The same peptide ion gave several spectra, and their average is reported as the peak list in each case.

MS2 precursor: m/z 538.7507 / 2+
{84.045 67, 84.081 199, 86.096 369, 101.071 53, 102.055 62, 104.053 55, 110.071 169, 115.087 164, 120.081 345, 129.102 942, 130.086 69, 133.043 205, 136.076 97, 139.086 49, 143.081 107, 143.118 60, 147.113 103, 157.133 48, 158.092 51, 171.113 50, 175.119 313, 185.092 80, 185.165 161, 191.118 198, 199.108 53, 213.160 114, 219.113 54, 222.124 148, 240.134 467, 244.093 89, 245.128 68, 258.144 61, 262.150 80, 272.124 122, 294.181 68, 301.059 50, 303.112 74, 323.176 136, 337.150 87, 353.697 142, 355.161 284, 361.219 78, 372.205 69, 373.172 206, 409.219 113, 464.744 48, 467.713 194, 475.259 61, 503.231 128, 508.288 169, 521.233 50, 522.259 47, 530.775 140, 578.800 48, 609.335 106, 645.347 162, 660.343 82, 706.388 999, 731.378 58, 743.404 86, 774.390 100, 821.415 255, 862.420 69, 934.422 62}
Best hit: AAC(+57.02)EHFVSR
ID confidence: secure
Mods: carbamidomethylation on C3; Formula: C45H69N15O14S; Calculated monoisotopic mass: 1075.4869 Da; Matched intensity: 29%; Backbone bonds with an ion: 8 of 8; Protein: Succinylornithine transaminase (astC, P77581); Species: Escherichia coli; Order taken from the database: none
Annotated peaks:
{84.045 67 imm. E-18, 84.081 199 ?, 86.096 369 ?, 101.071 53 ?, 102.055 62 imm. E, 104.053 55 ?, 110.071 169 imm. H, 115.087 164 a2, 120.081 345 imm. F, 129.102 942 ?, 130.086 69 ?, 133.043 205 imm. C(cam), 136.076 97 ?, 139.086 49 ?, 143.081 107 b2, 143.118 60 ?, 147.113 103 ?, 157.133 48 ?, 158.092 51 y1-17, 171.113 50 ?, 175.119 313 y1, 185.092 80 ?, 185.165 161 ?, 191.118 198 ?, 199.108 53 ?, 213.160 114 ?, 219.113 54 ?, 222.124 148 ?, 240.134 467 ?, 244.093 89 ?, 245.128 68 y2-17, 258.144 61 ?, 262.150 80 y2, 272.124 122 ?, 294.181 68 ?, 301.059 50 ?, 303.112 74 b3, 323.176 136 y5(2+), 337.150 87 ?, 353.697 142 ?, 355.161 284 ?, 361.219 78 y3, 372.205 69 ?, 373.172 206 ?, 409.219 113 ?, 464.744 48 ?, 467.713 194 y7(2+), 475.259 61 ?, 503.231 128 y8(2+), 508.288 169 y4, 521.233 50 ?, 522.259 47 ?, 530.775 140 ?, 578.800 48 ?, 609.335 106 ?, 645.347 162 y5, 660.343 82 ?, 706.388 999 ?, 731.378 58 ?, 743.404 86 ?, 774.390 100 y6, 821.415 255 ?, 862.420 69 ?, 934.422 62 y7}

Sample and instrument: The sample was obtained from Escherichia coli. Method used for fragmentation: HCD.